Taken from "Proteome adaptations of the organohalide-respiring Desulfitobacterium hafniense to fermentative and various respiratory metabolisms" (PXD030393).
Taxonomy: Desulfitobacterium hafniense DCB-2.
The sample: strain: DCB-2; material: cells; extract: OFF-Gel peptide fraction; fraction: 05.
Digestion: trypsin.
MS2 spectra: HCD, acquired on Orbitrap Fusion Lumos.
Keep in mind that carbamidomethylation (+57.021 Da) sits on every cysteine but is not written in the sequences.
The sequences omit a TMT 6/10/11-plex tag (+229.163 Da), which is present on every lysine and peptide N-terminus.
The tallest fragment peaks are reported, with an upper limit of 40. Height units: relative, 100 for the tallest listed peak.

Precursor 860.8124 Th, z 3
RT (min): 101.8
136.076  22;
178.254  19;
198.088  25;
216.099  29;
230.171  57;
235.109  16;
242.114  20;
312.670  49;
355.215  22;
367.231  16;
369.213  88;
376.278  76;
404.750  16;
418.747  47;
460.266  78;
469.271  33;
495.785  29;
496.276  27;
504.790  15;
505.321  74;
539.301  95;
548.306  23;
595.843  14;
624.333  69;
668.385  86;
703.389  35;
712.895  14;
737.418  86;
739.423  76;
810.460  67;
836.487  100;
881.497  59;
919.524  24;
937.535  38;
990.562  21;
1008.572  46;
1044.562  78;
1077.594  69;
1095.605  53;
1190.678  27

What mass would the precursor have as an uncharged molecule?
From (m/z − 1.00728) × 3 we get 2579.415 Da.

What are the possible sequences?
HEQLVTASINTIYAAAYEK
Confidence: 99%

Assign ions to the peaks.
immonium Y at 136.08, internal-NT-18 at 198.09, internal-NT at 216.10, intact tag at 230.17, internal-YA at 235.11, b3^2 at 312.67, b1 at 367.23, b4^2 at 369.21, y1 at 376.28, b5^2 at 418.75, b6-18^2 at 460.27, b6^2 at 469.27, b7-18^2 at 495.79, b2 at 496.28, b7^2 at 504.79, y2 at 505.32, b8-18^2 at 539.30, b8^2 at 548.31, b9-18^2 at 595.84, b3 at 624.33, y3 at 668.39, b11-18^2 at 703.39, b4 at 737.42, y4 at 739.42, y5 at 810.46, b5 at 836.49, y6 at 881.50, b6-18 at 919.52, b6 at 937.54, b7-18 at 990.56, b7 at 1008.57, y7 at 1044.56, b8-18 at 1077.59, b8 at 1095.61, b9-18 at 1190.68

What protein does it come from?
Ferritin (Dhaf_2260, B8FST0), residues 93 to 111.

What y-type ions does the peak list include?
y1, y2, y3, y4, y5, y6 and y7.

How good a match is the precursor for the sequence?
theoretical_mz=860.8073; error=+5.9 ppm.